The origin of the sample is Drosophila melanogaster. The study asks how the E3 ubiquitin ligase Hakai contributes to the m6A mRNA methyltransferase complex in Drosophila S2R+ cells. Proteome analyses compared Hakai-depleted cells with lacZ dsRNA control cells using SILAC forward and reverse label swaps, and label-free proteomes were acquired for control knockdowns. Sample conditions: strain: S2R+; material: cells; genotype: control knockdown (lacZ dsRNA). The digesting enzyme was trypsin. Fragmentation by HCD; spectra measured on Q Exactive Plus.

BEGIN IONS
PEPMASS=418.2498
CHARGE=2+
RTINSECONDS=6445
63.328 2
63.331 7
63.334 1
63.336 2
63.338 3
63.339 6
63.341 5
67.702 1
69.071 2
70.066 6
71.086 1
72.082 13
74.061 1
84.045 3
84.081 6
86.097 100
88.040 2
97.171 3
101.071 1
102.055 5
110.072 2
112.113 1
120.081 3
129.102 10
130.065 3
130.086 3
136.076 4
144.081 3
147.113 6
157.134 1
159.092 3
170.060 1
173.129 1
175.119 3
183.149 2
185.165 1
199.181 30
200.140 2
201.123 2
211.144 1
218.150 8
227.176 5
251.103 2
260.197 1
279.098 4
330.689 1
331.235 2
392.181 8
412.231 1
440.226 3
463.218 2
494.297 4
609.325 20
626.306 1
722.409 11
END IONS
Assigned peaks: immonium K-NH3 (84.08), immonium L/I (86.10), immonium D (88.04), y_1-H2O (129.10), y_1-NH3 (130.09), immonium Y (136.08), y_1 (147.11), a_2 (199.18), y_2-H2O (200.14), y_2-NH3 (201.12), y_2 (218.15), b_2 (227.18), DY-CO internal (251.10), DY internal (279.10), y_3 (331.24), LDY internal (392.18), DYLA internal (463.22), y_4 (494.30), y_5 (609.33), y_6 (722.41)
Candidate sequences:
1. LLDYLAK 0.99
Chemical formula: C40H66N8O11
Error: -0.1 ppm
Protein match: HEAT repeat-containing protein 1 homolog (Heatr1, Q9VM75)
Measured neutral mass: 834.485 Da